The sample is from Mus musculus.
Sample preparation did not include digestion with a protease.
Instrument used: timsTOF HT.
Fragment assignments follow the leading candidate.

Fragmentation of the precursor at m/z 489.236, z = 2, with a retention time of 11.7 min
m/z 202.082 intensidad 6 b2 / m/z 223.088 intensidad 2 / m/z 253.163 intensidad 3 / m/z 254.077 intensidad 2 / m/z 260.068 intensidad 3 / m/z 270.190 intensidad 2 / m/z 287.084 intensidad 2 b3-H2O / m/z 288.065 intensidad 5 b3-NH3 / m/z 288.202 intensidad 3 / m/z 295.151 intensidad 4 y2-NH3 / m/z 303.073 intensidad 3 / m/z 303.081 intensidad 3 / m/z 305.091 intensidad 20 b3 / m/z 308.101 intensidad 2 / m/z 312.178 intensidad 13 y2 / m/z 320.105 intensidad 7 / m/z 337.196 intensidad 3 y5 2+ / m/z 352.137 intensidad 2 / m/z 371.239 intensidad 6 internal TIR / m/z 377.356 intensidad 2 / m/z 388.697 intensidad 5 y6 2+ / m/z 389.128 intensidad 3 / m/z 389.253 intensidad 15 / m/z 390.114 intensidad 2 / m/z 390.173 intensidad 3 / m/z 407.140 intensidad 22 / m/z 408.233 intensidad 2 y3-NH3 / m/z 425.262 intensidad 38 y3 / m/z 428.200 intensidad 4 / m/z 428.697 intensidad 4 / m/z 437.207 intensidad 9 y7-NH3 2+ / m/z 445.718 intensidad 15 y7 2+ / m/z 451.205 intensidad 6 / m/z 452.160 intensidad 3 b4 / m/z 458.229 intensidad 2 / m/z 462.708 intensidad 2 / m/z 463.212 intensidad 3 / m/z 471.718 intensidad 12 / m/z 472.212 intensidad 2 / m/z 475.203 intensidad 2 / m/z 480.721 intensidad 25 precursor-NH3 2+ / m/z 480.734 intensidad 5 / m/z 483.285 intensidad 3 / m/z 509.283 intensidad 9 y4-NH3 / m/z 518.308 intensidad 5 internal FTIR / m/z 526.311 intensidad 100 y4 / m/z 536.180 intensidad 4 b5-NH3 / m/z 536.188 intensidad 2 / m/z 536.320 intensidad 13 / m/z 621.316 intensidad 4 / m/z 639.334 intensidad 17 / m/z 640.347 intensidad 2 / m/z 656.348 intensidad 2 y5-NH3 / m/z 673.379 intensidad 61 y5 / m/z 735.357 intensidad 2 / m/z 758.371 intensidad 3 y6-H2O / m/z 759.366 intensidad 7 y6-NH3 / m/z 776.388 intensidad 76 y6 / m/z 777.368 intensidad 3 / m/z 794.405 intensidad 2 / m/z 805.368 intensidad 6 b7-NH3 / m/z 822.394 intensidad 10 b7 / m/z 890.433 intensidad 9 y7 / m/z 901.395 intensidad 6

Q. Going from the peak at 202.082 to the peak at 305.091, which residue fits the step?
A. The match is cysteine (C): gap 103.009, residue mass 103.009.

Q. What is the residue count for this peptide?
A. Number of residues: 8.

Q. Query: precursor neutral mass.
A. Taking the proton mass 1.00728 off the m/z and then multiplying by 2 gives 976.457 Da.

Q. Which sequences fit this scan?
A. SNCFTIRH (prob. 0.99)

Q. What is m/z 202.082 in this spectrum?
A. The peak at m/z 202.082 is the ion b2, which here means the first 2 residues (SN), charge 1+.

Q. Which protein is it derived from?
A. Integral membrane protein 2B (Itm2b, O89051), residues 246 to 253; number of other genes with the same peptide: 1.

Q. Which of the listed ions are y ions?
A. y2, y3, y4, y5, y6 and y7.

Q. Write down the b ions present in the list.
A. b2, b3, b4 and b7.